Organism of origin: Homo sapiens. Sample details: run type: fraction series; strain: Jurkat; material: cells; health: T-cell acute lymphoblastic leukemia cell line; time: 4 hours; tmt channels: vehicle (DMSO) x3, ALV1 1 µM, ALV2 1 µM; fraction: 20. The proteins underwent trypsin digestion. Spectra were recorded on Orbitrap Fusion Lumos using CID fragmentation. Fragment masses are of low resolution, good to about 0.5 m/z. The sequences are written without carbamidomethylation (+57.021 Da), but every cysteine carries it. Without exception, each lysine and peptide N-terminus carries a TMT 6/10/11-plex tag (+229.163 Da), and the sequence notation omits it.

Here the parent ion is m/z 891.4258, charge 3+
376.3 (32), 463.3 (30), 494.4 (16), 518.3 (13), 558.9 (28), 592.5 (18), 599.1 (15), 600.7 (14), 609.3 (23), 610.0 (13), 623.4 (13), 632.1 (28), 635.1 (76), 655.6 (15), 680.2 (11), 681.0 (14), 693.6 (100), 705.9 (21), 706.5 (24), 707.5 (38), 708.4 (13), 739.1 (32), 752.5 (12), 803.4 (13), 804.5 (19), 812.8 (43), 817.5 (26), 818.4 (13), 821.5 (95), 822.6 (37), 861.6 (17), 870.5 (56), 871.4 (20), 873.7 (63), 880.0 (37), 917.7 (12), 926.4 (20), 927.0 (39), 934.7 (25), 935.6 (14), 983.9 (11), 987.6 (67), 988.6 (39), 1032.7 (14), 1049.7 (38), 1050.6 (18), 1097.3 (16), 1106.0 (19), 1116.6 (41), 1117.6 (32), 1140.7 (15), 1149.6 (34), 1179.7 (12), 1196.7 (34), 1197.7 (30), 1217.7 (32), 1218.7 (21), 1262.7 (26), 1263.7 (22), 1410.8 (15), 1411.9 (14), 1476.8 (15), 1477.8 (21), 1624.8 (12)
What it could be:
#1 CQPSDAVETCVFDLNDESK	0.99
Modifications: only the fixed ones; Formula: C106[13C]8H180N26[15N]2O41S2; Cleavages seen: 13 of 18; Peptide ends: one end was not made by the enzyme; Residues the ladder does not order: C1-Q2, P3-D5, A6-V7, C10-V11
Fragment matches: 376.3 (y(1)), 463.3 (y(2)), 518.3 (b(2)), 592.5 (y(3)), 599.1 (y(8)++), 609.3 (b(9)++), 707.5 (y(4)), 708.4 (y(4) isotope), 739.1 (b(11)++), 803.4 (y(5)-H2O or b(12)-H2O++), 804.5 (y(5)-NH3), 812.8 (b(12)++), 817.5 (b(5)), 818.4 (b(5) isotope), 821.5 (y(5)), 822.6 (y(5) isotope), 926.4 (b(14)++), 934.7 (y(6)), 935.6 (y(6) isotope), 983.9 (b(15)++), 987.6 (b(7)), 988.6 (b(7) isotope), 1049.7 (y(7)), 1050.6 (y(7) isotope), 1116.6 (b(8)), 1117.6 (b(8) isotope), 1179.7 (y(8)-NH3), 1196.7 (y(8)), 1197.7 (y(8) isotope), 1217.7 (b(9)), 1218.7 (b(9) isotope), 1476.8 (b(11))